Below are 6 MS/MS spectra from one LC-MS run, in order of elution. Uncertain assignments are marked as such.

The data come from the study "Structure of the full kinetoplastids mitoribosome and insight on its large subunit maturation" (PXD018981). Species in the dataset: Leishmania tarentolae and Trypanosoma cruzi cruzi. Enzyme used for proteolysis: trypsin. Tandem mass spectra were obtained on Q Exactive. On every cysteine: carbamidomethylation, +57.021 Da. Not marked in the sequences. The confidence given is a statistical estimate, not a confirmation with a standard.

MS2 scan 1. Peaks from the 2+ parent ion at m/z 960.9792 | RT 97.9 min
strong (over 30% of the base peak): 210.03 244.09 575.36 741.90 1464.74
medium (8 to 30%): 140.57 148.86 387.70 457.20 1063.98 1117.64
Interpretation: GGENVTMDVLAMQAQKTK
Confidence: about even, 60%
Could also be: n/a
Fragment annotation: 575.36 -> y5, 1117.64 -> y10, 1464.74 -> y13 +TMD, 244.09 -> b3 +GGE, 457.20 -> b5 +NV

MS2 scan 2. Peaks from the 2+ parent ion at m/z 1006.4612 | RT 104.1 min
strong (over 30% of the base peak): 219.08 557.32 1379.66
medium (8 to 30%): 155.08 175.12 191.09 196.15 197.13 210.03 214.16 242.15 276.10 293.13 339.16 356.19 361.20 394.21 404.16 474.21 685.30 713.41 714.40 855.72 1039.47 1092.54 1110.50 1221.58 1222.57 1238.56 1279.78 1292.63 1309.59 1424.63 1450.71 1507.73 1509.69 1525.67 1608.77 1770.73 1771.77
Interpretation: M[Oxidation]AGQTGASAETYDGVPVWR
Confidence: almost certain, 99%
Could also be: n/a
Modifications: oxidation on M1
Calculated mass: 2010.9105 Da
Error: -1.3 ppm
Organism: Leishmania tarentolae
Fragment annotation: 175.12 -> y1 +R, 361.20 -> y2 +W, 557.32 -> y4 +PV, 713.41 -> y6 +GV, 1092.54 -> y9 +TYD, 1221.58 -> y10 +E, 1292.63 -> y11 +A, 1379.66 -> y12 +S, 1450.71 -> y13 +A, 1507.73 -> y14 +G, 1608.77 -> y15 +T, 219.08 -> b2 +M[Oxidation]A, 276.10 -> b3 +G, 404.16 -> b4 +Q, 155.08 -> b2-CH4SO, 191.09 -> a2, 197.13 -> int(VP), 1222.57 -> y10 isotope

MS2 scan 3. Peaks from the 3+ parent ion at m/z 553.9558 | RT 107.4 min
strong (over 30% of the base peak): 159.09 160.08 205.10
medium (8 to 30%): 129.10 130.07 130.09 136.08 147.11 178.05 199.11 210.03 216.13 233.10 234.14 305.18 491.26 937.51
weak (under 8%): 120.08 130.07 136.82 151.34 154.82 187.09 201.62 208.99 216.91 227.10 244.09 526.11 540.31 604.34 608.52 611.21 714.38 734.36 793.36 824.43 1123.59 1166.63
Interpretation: MTPEERAQLLWASK
Confidence: highly likely, 90%
Could also be: n/a
Modifications: none
Calculated mass: 1658.8450 Da
Error: +0.3 ppm
Organism: Leishmania tarentolae
Fragment annotation: 147.11 -> y1 +K, 234.14 -> y2 +S, 305.18 -> y3 +A, 491.26 -> y4 +W, 604.34 -> y5 +L, 714.38 -> y12 2+, 233.10 -> b2 +MT, 129.10 -> y1-H2O, 130.09 -> y1-NH3, 216.13 -> y2-H2O, 205.10 -> a2, 199.11 -> int(TP), 227.10 -> int(PE), 159.09 -> W immonium

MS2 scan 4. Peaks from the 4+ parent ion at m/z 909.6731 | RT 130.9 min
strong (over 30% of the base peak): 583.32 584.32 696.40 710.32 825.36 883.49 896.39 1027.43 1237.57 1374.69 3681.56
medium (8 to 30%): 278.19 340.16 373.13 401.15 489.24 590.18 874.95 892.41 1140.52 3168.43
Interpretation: MRFAGVDDNPTITHKPWDTSEPLMADYGWER
Confidence: about even, 60%
Could also be: n/a
Fragment annotation: 710.32 -> y5, 825.36 -> y6 +D, 896.39 -> y7 +A, 1027.43 -> y8 +M, 1140.52 -> y9 +L, 1237.57 -> y10 +P, 892.41 -> b8, 489.24 -> b4-NH3

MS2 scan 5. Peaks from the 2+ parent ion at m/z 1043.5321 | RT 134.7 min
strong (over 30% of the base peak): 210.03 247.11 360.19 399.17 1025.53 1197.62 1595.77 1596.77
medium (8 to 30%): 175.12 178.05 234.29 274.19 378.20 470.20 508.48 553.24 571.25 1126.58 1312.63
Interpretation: YTLLPWDATPPEEAVEVR
Confidence: highly likely, 90%
Could also be: n/a
Modifications: none
Calculated mass: 2085.0419 Da
Error: +3.7 ppm
Organism: Leishmania tarentolae
Fragment annotation: 175.12 -> y1 +R, 274.19 -> y2 +V, 1025.53 -> y9, 1126.58 -> y10 +T, 1197.62 -> y11 +A, 1312.63 -> y12 +D, 1595.77 -> y14 +PW, 378.20 -> b3 +YTL, 247.11 -> b2-H2O, 360.19 -> b3-H2O, 399.17 -> int(PWD), 470.20 -> int(PWDA), 571.25 -> int(PWDAT), 1596.77 -> y14 isotope

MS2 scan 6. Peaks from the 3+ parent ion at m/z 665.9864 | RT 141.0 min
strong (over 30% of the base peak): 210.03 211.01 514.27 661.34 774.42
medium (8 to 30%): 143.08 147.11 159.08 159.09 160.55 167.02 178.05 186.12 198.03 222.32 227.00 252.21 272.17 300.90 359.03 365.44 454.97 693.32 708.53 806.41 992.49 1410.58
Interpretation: MPWPYDLTSMIFNQPR
Confidence: highly likely, 90%
Could also be: n/a
Modifications: none
Calculated mass: 1994.9383 Da
Error: -0.5 ppm
Organism: Leishmania tarentolae
Fragment annotation: 272.17 -> y2 +PR, 514.27 -> y4 +NQ, 661.34 -> y5 +F, 774.42 -> y6 +I, 992.49 -> y8 +SM, 159.09 -> W immonium